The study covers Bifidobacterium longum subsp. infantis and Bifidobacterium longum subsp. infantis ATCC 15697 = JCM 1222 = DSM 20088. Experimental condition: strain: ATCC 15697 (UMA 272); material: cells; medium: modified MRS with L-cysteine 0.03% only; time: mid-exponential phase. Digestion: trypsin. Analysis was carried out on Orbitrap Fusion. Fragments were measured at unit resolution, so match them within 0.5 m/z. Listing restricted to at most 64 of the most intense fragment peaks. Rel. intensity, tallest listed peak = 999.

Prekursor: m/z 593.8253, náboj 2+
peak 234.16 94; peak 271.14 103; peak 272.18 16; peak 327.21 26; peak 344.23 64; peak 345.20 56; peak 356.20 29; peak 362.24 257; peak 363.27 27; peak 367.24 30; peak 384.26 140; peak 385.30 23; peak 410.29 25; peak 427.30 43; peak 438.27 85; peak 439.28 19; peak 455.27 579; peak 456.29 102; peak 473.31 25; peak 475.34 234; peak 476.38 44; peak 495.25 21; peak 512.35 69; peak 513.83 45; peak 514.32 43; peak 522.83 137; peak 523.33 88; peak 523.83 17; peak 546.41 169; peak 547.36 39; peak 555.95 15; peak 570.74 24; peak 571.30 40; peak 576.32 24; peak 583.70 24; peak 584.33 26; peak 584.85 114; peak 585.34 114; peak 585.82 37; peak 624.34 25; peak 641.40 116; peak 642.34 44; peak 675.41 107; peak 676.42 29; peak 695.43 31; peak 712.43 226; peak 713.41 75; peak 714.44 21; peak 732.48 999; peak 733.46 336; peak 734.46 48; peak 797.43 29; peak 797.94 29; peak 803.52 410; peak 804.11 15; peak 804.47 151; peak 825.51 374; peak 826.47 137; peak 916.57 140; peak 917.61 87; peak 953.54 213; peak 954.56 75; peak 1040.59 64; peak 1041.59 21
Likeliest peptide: AAQLAGEAIQSK
Match probability: 0.99
Mods: none
Chemical formula: C50H87N15O18
Calculated mass: 1185.6354 Da
Explained intensity: 86%
Bonds covered: 10 of 11
Observed mass: 1185.636 Da
Order not shown by the fragments: none
Peak annotations:
y2 234.16
b3 271.14
y3-H2O 344.23
a4 356.20
y3 362.24
y3 M+1 363.27
b4-NH3 367.24
b4 384.26
b4 M+1 385.30
a5 427.30
b5-NH3 438.27
b5-NH3 M+1 439.28
b5 455.27
b5 M+1 456.29
y4 475.34
y4 M+1 476.38
b6-NH3 495.25
b6 512.35
y10++ 522.83
y5 546.41
y5 M+1 547.36
precursor-H2O++ 584.85
b7-NH3 624.34
b7 641.40
b7 M+1 642.34
y6 675.41
y6 M+1 676.42
b8-NH3 695.43
b8 712.43
b8 M+1 713.41
y7 732.48
y7 M+1 733.46
y8 803.52
b9 825.51
b9 M+1 826.47
y9 916.57
y9 M+1 917.61
b10 953.54
b10 M+1 954.56
b11 1040.59
b11 M+1 1041.59